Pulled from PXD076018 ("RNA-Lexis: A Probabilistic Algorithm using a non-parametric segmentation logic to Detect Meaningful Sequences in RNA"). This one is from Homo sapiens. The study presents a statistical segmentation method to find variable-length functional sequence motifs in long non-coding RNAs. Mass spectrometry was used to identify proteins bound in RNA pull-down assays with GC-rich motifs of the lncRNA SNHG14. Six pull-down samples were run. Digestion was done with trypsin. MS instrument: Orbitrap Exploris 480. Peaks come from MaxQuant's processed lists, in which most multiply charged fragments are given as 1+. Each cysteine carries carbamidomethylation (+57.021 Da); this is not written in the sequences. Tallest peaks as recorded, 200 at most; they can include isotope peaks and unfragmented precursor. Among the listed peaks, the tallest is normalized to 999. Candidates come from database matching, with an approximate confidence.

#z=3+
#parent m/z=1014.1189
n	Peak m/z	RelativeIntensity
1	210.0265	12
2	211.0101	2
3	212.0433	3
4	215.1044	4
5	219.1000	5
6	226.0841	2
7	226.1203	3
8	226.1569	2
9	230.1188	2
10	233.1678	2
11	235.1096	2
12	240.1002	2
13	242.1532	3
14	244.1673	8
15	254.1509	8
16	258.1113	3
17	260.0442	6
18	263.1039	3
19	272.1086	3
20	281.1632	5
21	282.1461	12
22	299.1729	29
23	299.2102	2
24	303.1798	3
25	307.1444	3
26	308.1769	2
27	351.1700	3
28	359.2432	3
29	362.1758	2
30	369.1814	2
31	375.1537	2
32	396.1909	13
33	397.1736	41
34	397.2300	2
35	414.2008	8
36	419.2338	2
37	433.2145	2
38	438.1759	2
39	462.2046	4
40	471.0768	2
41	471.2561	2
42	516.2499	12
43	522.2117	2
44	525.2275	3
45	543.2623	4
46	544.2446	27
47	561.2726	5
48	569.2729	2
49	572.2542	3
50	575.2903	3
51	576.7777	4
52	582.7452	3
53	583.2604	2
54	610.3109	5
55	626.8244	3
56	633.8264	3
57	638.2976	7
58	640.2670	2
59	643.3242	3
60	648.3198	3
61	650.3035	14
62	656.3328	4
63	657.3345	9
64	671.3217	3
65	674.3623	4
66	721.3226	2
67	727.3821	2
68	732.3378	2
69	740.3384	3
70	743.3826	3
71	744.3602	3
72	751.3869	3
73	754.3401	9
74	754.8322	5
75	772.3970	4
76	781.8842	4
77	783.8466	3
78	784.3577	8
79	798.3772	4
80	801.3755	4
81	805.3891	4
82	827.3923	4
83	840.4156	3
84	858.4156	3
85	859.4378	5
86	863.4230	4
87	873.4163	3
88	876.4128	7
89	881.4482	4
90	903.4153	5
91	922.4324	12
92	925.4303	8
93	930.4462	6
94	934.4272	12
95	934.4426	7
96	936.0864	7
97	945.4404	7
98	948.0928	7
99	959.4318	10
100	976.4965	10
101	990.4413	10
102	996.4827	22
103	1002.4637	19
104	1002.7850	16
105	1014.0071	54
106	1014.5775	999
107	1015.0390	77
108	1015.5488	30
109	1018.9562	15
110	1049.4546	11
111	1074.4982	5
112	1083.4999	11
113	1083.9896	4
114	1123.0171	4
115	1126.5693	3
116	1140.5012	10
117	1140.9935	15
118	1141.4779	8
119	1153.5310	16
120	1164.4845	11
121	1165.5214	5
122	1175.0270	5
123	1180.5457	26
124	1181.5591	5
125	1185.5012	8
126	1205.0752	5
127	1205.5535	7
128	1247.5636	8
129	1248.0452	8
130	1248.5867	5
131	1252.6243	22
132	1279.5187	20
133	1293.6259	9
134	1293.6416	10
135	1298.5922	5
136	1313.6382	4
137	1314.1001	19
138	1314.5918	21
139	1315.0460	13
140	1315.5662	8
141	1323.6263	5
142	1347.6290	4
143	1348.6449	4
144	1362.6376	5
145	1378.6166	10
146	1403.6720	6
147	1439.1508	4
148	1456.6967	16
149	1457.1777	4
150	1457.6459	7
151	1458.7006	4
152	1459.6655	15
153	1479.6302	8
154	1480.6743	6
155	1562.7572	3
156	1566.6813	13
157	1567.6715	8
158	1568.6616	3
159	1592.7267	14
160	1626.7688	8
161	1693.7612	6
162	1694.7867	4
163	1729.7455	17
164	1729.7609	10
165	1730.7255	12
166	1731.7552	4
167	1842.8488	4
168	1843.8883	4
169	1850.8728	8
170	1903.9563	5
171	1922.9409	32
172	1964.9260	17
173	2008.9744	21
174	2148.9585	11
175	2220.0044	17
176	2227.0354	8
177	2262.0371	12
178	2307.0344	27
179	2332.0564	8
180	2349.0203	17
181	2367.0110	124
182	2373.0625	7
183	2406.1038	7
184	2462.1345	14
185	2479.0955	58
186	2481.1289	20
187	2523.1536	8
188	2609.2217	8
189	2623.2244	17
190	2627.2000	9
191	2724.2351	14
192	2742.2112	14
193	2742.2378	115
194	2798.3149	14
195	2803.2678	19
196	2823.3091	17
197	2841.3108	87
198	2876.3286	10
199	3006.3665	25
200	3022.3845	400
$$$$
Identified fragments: y2 (219.1000), y5 (522.2117), y6 (650.3035), y8 (934.4272), y9 (1049.4546), y9²⁺ (525.2275), y10 (1164.4845), y10²⁺ (582.7452), y11 (1279.5187), y11²⁺ (640.2670), y13 (1479.6302), y14 (1566.6813), y14²⁺ (783.8466), y15 (1729.7455), y16 (1842.8488), y17²⁺ (990.4413), y18²⁺ (1018.9562), y20²⁺ (1140.5012), y21 (2367.0110), y23 (2627.2000), y23²⁺ (1314.1001), y24 (2742.2112), y25 (2841.3108), b3 (299.1729), b4 (414.2008), b5 (561.2726), b6 (674.3623), b12²⁺ (656.3328), b16²⁺ (881.4482), y19-NH3 (2148.9585), y21-H2O (2349.0203), y21-H2O²⁺ (1175.0270), y22-H2O (2462.1345), y24-H2O (2724.2351), y25-H2O (2823.3091), b3-H2O (281.1632), b3-NH3 (282.1461), b4-H2O (396.1909), b4-NH3 (397.1736), b5-H2O (543.2623), b5-NH3 (544.2446), b6-NH3 (657.3345), b7-H2O (743.3826), b7-NH3 (744.3602), b8-NH3 (858.4156), b11-H2O (1180.5457), b12-H2O (1293.6259), b13-H2O (1456.6967), b17-NH3²⁺ (930.4462), b21-H2O (2373.0625), b26-NH3 (2876.3286), int GHI (308.1769), int VDF (362.1758), int STDA (375.1537), int AVDF (433.2145), int NEGH (438.1759), y20²⁺ isotope (1140.9935), b11-H2O isotope (1181.5591), y23²⁺ isotope (1314.5918), y14 isotope (1567.6715), y14 2nd isotope (1568.6616)
Best candidate: QAVDFLSNEGHIYSTVDDDHFKSTDAE
Match confidence: near certain, 99%
Mods: none | Formula: C131H190N34O50 | Share of listed intensity explained: 23% | Source protein: Replication protein A 32 kDa subunit (RPA2, P15927) | Residues: 244-270